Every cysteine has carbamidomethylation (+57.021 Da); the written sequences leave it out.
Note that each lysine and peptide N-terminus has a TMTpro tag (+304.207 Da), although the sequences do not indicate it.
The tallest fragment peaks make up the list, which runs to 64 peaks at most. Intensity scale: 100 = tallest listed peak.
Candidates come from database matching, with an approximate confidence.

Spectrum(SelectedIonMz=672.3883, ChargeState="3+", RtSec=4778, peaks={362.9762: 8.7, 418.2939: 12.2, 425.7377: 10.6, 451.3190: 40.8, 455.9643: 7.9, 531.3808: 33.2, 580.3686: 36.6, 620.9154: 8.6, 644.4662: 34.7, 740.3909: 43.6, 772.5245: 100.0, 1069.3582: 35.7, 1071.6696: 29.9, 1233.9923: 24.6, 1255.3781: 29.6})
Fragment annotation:
418.2939  b1
451.3190  y1
531.3808  b2
644.4662  b3
740.3909  y3
772.5245  b4
1071.6696  b7
Proposed sequence: LLIQLADGFCEK
ID confidence: confident
Formula: C79[13C]14H153N17[15N]4O25S
Calculated monoisotopic mass: 2014.1418 Da
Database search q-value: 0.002
Order taken from the database: L5-D7, G8-F9, C10-E11

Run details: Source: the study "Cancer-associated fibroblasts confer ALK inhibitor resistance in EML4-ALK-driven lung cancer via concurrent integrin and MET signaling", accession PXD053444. Sampled organism(s): Homo sapiens. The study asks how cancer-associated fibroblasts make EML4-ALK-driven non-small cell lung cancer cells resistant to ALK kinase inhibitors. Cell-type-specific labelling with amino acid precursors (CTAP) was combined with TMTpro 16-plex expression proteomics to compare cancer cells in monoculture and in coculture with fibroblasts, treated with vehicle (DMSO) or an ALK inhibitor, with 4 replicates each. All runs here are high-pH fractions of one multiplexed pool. The sample: run type: fraction series; extract: whole proteome (no phospho-enrichment); tmt channels: vehicle (DMSO) or ALK inhibitor (AL1), monoculture or coculture with fibroblasts, 4 replicates each; fraction: 02. Digestion was done with trypsin. MS used: Q Exactive.